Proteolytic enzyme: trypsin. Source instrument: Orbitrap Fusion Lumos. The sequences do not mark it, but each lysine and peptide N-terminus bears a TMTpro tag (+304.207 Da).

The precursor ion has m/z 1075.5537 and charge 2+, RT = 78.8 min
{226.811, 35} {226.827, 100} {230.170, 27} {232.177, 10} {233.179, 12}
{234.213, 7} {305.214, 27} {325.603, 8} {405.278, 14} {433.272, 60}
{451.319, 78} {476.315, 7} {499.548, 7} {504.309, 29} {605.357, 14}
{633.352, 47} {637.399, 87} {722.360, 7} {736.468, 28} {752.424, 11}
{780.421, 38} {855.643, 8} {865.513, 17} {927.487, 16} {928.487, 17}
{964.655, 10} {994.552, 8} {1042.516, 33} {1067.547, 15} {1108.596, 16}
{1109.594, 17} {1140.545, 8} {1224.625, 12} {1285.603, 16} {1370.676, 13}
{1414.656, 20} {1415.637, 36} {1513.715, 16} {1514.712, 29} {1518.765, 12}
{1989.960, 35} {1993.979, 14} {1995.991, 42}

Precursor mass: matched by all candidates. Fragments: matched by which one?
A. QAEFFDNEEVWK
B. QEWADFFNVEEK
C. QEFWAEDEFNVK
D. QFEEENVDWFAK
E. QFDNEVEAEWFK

A. The number of matched b and y ions is 15 for A, 2 for B, 2 for C, 2 for D and 2 for E.

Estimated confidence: 99%
Interpreted peaks: y1 at 451.319 | y2 at 637.399 | y3 at 736.468 | y4 at 865.513 | y5 at 994.552 | y6 at 1108.596 | b1 at 433.272 | b2 at 504.309 | b3 at 633.352 | b4 at 780.421 | b5 at 927.487 | b6 at 1042.516 | b8 at 1285.603 | b9 at 1414.656 | b10 at 1513.715 | a1 at 405.278 | a2 at 476.315 | a3 at 605.357 | a4 at 752.424 | intact tag at 305.214 | b5 M+1 at 928.487 | y6 M+1 at 1109.594 | b10 M+1 at 1514.712